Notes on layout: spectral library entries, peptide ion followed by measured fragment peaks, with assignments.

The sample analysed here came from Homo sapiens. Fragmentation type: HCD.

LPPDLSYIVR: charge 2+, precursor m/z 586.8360
120.0810 / 97
126.0551 / 69
129.1024 / 146
130.0864 / 105
131.1180 / 242
136.0756 / 71 = Y immonium
147.1129 / 143
171.1130 / 27
175.1189 / 247 = y1
183.1491 / 452 = a2
185.0919 / 78 = int PD-CO
187.1446 / 90
197.1285 / 67
199.1084 / 23
200.1396 / 27
201.1232 / 27 = int LS
208.0964 / 48
211.1438 / 179 = b2
213.0870 / 197 = int PD
214.1550 / 50
215.1395 / 69
218.1500 / 142
225.1234 / 159
228.1331 / 31
242.1497 / 173
243.1335 / 65
244.2136 / 24
245.0771 / 30
257.1599 / 55 = y2-NH3
258.1090 / 26
310.1395 / 70 = int PPD
326.1703 / 86 = int PDL
331.2333 / 109
354.1676 / 77
358.1612 / 164
371.1918 / 30
387.2702 / 26 = y3
423.2260 / 27 = b4
444.3189 / 112
469.1918 / 57
471.2445 / 62
481.7696 / 189 = y8(2+)
487.2029 / 63
520.7828 / 91
521.2907 / 91 = y9-H2O(2+)
530.2952 / 404 = y9(2+)
550.3383 / 31 = y4
558.2554 / 22
559.3463 / 65
572.2881 / 28
598.2360 / 63
600.2883 / 70
637.3673 / 201 = y5
688.3840 / 72
689.3597 / 25
750.4504 / 503 = y6
801.4698 / 111
802.4624 / 23
865.4794 / 234 = y7
930.5117 / 120
945.5136 / 28 = y8-NH3
962.5302 / 999 = y8
1041.5449 / 29
1059.5786 / 52 = y9
Confidence: 0.99

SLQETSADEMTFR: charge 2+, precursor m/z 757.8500
120.0820 / 97 = F immonium
126.4173 / 56
129.1034 / 162
130.0870 / 109
136.0757 / 94
143.1194 / 168
143.7323 / 63
158.5669 / 73
161.0936 / 66
161.9349 / 66
173.1296 / 996 = a2
175.1199 / 463 = y1
201.1247 / 531 = b2
202.0837 / 211
225.0450 / 91
227.1034 / 89
240.0999 / 140 = int QE-H2O
241.0848 / 178
243.1353 / 99
258.1096 / 381 = int QE
273.1707 / 81
287.1730 / 427
299.0620 / 442
322.1863 / 91 = y2
329.1844 / 144 = b3
331.1313 / 97
336.2361 / 90
359.0327 / 131
423.2380 / 120 = y3
527.2485 / 122
648.7867 / 183 = y11-H2O(2+)
649.2851 / 612 = y11-NH3(2+)
660.3531 / 125
683.3278 / 380 = y5
710.6201 / 116
759.4612 / 226
798.3465 / 227 = y6
854.3690 / 519
855.3758 / 999
861.6486 / 112
869.3896 / 489 = y7
915.5109 / 146
923.4116 / 122
956.4215 / 900 = y8
958.4510 / 131
968.4595 / 176
969.4657 / 190
1057.4603 / 810 = y9
1069.5085 / 588
1186.5005 / 899 = y10
1198.5435 / 433
Confidence: 0.99

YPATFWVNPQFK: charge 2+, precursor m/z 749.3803
101.0714 / 80 = Q immonium
115.0870 / 137
120.0810 / 573 = F immonium
129.1024 / 238 = y1-H2O
130.0652 / 64
130.0865 / 128 = y1-NH3
136.0757 / 723 = Y immonium
141.1022 / 334 = int PA-CO
147.1129 / 183 = y1
155.0812 / 60
159.0915 / 213 = W immonium
169.0971 / 446 = int PA
175.1186 / 96
186.1239 / 65 = int VN-CO
198.1240 / 64 = int PQ-CO
214.1184 / 64 = int VN
217.0968 / 80
221.1281 / 133 = int TF-CO
226.1186 / 447 = int PQ
233.1283 / 354 = a2
249.1233 / 58 = int TF
252.1341 / 268 = int PAT-H2O
261.1233 / 412 = b2
262.1194 / 216
270.1447 / 301 = int PAT
276.1703 / 59 = y2-H2O
279.1342 / 68
294.1810 / 365 = y2
302.1507 / 62
314.1488 / 61 = b3-H2O
332.1625 / 127 = b3
334.1546 / 77 = int FW
340.1611 / 111 = int NPQ
373.1856 / 197 = int PQF
389.2169 / 58
399.2032 / 91
400.1986 / 87 = int WVN
405.2120 / 135 = y3-NH3
415.1975 / 103 = b4-H2O
417.2141 / 100 = int PATF
433.2101 / 97 = b4
435.2036 / 77 = int TFW
438.1603 / 77
444.2945 / 85
484.2554 / 61
519.2928 / 999 = y4
575.2980 / 64
603.2944 / 73 = int PATFW
616.3113 / 115 = y5-NH3
633.3354 / 339 = y5
651.3432 / 68
686.4261 / 71
702.3569 / 59 = int PATFWV
732.4058 / 201 = y6
906.4965 / 63
918.4846 / 293 = y7
1020.5406 / 71
1065.5529 / 131 = y8
1135.5687 / 66
1136.5696 / 108
1166.5913 / 124 = y9
1167.6150 / 86
1237.6321 / 64 = y10
1238.6312 / 67 = y10 iso1
Confidence: 0.99

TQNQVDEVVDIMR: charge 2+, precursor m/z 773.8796
101.0714 / 150 = Q immonium
102.0554 / 92 = E immonium
115.0872 / 83
119.0819 / 712
120.0809 / 265
129.0666 / 85
129.1028 / 317
132.0768 / 161
133.0433 / 84
136.0759 / 732
147.1131 / 155
155.0815 / 161
158.0927 / 105 = y1-NH3
159.0921 / 88
175.1192 / 602 = y1
181.0976 / 115
183.1143 / 85
195.0763 / 267
201.1232 / 316 = int EV-CO
212.1021 / 150 = b2-H2O
213.0870 / 131 = b2-NH3
225.0432 / 89
226.0815 / 210
227.1033 / 135
229.1176 / 216 = int EV
230.1135 / 923 = b2
239.0954 / 111
243.1093 / 494 = int QN
245.0771 / 98 = int DE
283.1099 / 86
289.1349 / 145 = y2-NH3
292.1309 / 127
306.1602 / 190 = y2
311.1053 / 104
342.1778 / 86 = int NQV
344.1530 / 270 = b3
354.1419 / 123
361.1845 / 119
376.1549 / 172
394.1395 / 91
419.2442 / 665 = y3
455.1907 / 113 = b4-NH3
472.2147 / 127 = b4
521.2325 / 223
534.2700 / 296 = y4
633.3409 / 330 = y5
636.2512 / 91
713.3969 / 171
714.3649 / 97
732.4099 / 253 = y6
843.4339 / 108 = y7-H2O
861.4508 / 531 = y7
907.4083 / 222
959.4536 / 95 = y8-NH3
976.4768 / 999 = y8
978.4724 / 178
1008.4590 / 166
1075.5465 / 575 = y9
1171.5052 / 160
1185.5929 / 82 = y10-H2O
1203.5958 / 169 = y10
1300.6162 / 115 = y11-NH3
1317.6497 / 321 = y11
1318.6510 / 329 = y11 iso1
Confidence: 0.99

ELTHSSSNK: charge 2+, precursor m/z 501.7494
110.0727 / 100 = H immonium
126.9489 / 15
129.1037 / 378 = y1-H2O
130.0878 / 53 = y1-NH3
141.2855 / 18
143.0726 / 16
147.1144 / 126 = y1
147.2398 / 17
163.6251 / 19
197.1306 / 57
199.8505 / 20
205.9677 / 21
215.1410 / 497 = a2
225.1254 / 49 = b2-H2O
226.1211 / 166
232.0059 / 20
239.1166 / 62 = int TH
243.1358 / 150 = b2
244.1328 / 39 = y2-NH3
261.1577 / 47 = y2
299.0638 / 39
310.9754 / 24
316.6153 / 28
330.1638 / 225 = y6(2+)
371.6805 / 95 = y7-H2O(2+)
375.9803 / 35
380.6865 / 351 = y7(2+)
389.0116 / 31
435.2287 / 175 = y4
437.2295 / 109 = y8(2+)
453.9824 / 139
463.2340 / 136 = b4-H2O
468.9755 / 31
474.7323 / 36
481.2470 / 31 = b4
483.7408 / 248
492.7461 / 999 = prec-H2O(2+)
522.2554 / 425 = y5
532.2489 / 28
550.2703 / 36 = b5-H2O
619.2971 / 59
637.3054 / 55 = b6-H2O
659.3140 / 229 = y6
688.3149 / 30
706.3234 / 123
724.3309 / 99 = b7-H2O
742.3594 / 58 = y7-H2O
743.3434 / 37 = y7-NH3
760.3660 / 380 = y7
838.3789 / 117 = b8-H2O
839.3631 / 147 = b8-NH3
Confidence: 0.99

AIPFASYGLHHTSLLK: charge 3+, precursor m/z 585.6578
101.0710 / 91
110.0711 / 329 = H immonium
120.0805 / 455 = F immonium
127.0863 / 167
129.1018 / 511 = y1-H2O
130.0858 / 337 = y1-NH3
136.0752 / 329 = Y immonium
143.1173 / 217
147.1122 / 503 = y1
157.1330 / 999 = a2
169.1328 / 68
175.1187 / 118
185.1277 / 219 = b2
191.1169 / 63 = int FA-CO
193.0960 / 69
197.1276 / 141
201.1227 / 376 = int SL
217.1327 / 875 = int PF-CO
219.1122 / 78 = int FA
229.1171 / 168
237.1227 / 67
242.1850 / 58 = y2-H2O
244.1645 / 71
245.1276 / 426 = int PF
260.1959 / 201 = y2
272.1587 / 106
288.2017 / 201
306.1806 / 57
310.2116 / 149
316.1647 / 170 = int PFA
358.1340 / 77
403.1932 / 64 = int PFAS
418.2431 / 79 = y7(2+)
460.3113 / 60 = y4
503.2929 / 58 = y9(2+)
524.2820 / 216 = y14(3+)
561.3600 / 117 = y5
587.3503 / 73
590.7789 / 81
599.7817 / 78
628.3408 / 157 = y11(2+)
647.3172 / 84
654.8562 / 104 = y12-H2O(2+)
656.3234 / 76
663.8588 / 452 = y12(2+)
688.4002 / 56
698.4180 / 264 = y6
700.4334 / 126
716.4316 / 58
728.3844 / 62 = y13-H2O(2+)
737.3935 / 272 = y13(2+)
737.8951 / 289 = y13(2+) iso1
785.9166 / 111 = y14(2+)
813.5336 / 69
830.4665 / 134
831.4489 / 176
835.4776 / 157 = y7
873.4238 / 63
943.5481 / 68
1005.5832 / 118 = y9
1168.6433 / 67 = y10
1255.6768 / 76 = y11
1326.7170 / 57 = y12
1327.6990 / 61
Confidence: 0.99